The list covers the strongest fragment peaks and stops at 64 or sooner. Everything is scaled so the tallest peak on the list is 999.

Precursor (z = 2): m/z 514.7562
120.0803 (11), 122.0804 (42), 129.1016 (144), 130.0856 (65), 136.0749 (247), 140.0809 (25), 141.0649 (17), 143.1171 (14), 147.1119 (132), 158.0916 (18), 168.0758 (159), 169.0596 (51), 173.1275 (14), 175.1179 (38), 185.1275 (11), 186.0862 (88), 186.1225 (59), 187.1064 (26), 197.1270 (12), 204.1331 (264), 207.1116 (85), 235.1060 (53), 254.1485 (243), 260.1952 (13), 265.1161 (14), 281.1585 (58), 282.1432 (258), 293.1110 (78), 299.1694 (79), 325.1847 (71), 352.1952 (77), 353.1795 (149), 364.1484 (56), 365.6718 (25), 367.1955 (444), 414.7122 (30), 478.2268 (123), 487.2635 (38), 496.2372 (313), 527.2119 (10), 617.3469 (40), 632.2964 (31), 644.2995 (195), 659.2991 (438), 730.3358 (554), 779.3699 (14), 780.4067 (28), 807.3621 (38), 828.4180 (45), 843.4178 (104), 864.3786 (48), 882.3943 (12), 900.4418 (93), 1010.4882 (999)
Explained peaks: [(147.1119, "y(1)"), (204.1331, "y(2)"), (367.1955, "y(3)"), (496.2372, "y(4)"), (659.2991, "y(5)"), (730.3358, "y(6)"), (365.6718, "y(6)^2+"), (843.4178, "y(7)"), (900.4418, "y(8)"), (186.0862, "b(2)"), (299.1694, "b(3)"), (882.3943, "b(8)"), (129.1016, "y(1)-H2O"), (130.0856, "y(1)-NH3"), (186.1225, "y(2)-H2O"), (187.1064, "y(2)-NH3"), (478.2268, "y(4)-H2O"), (168.0758, "b(2)-H2O"), (169.0596, "b(2)-NH3"), (281.1585, "b(3)-H2O"), (282.1432, "b(3)-NH3"), (352.1952, "b(4)-H2O"), (353.1795, "b(4)-NH3"), (644.2995, "b(6)-H2O"), (807.3621, "b(7)-H2O"), (864.3786, "b(8)-H2O"), (158.0916, "a(2)"), (185.1275, "int(IA)"), (207.1116, "int(AY-CO)"), (235.1060, "int(AY)"), (265.1161, "int(YE-CO)"), (293.1110, "int(YE)"), (364.1484, "int(AYE)"), (527.2119, "int(AYEY)"), (136.0749, "imm(Y)")]
Candidate peptides: {"QGIAYEYGK": "99%"}
Chemical formula: C47H69N11O15 | Calculated monoisotopic mass: 1027.4975 Da | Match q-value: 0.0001 | Source protein: Trifunctional UDP-glucose 4,6-dehydratase/UDP-4-keto-6-deoxy-D-glucose 3,5-epimerase/UDP-4-keto-L-rhamnose-reductase RHM1 (RHM1, Q9SYM5) | Position in protein: 407-415 | Organism: Arabidopsis thaliana

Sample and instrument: This sample is of Arabidopsis thaliana origin. Experimental condition: strain: Col-0; extract: anti-YFP co-immunoprecipitate. Protease for the digest: trypsin. Instrument = Q Exactive. The software merged each recognised isotope cluster into one peak at charge 1.